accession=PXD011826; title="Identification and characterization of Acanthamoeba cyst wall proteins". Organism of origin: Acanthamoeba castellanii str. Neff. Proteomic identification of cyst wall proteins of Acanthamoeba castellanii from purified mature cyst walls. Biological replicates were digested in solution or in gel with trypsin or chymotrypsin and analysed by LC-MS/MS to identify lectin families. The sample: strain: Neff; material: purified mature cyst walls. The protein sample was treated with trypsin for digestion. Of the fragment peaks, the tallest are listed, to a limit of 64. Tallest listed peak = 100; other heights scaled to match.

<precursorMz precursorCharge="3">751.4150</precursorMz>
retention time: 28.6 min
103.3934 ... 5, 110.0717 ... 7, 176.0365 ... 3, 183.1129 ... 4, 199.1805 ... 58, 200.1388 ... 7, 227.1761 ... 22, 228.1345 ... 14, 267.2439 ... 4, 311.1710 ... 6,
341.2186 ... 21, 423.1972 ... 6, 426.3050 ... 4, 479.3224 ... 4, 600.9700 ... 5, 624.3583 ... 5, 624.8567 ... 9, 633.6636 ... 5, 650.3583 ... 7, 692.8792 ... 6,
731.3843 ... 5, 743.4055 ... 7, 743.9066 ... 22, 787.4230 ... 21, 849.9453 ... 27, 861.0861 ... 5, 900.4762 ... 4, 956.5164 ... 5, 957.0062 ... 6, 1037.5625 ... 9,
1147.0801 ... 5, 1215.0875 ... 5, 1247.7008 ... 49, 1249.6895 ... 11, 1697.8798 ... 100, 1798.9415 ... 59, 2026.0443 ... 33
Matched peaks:
y5 650.3583
y6 787.4230
y8 1037.5625
y10 1247.7008
y10²⁺ 624.3583
y11²⁺ 692.8792
y12²⁺ 743.4055
y14 1697.8798
y15 1798.9415
y16²⁺ 956.5164
y17 2026.0443
b2 227.1761
b3 341.2186
b17-H2O²⁺ 957.0062
a2 199.1805
IN-CO internal 200.1388
IN internal 228.1345
immonium H 110.0717
First choice: LINLTPDTHPIHLHLSQFR
How sure: 0.99
Modified residues: none; Formula: C103H162N30O27; Monoisotopic mass: 2251.2226 Da; Bond coverage: 10 of 18; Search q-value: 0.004; Residues the ladder does not order: P6-D7, P10-I11, H12-L13, L15-R19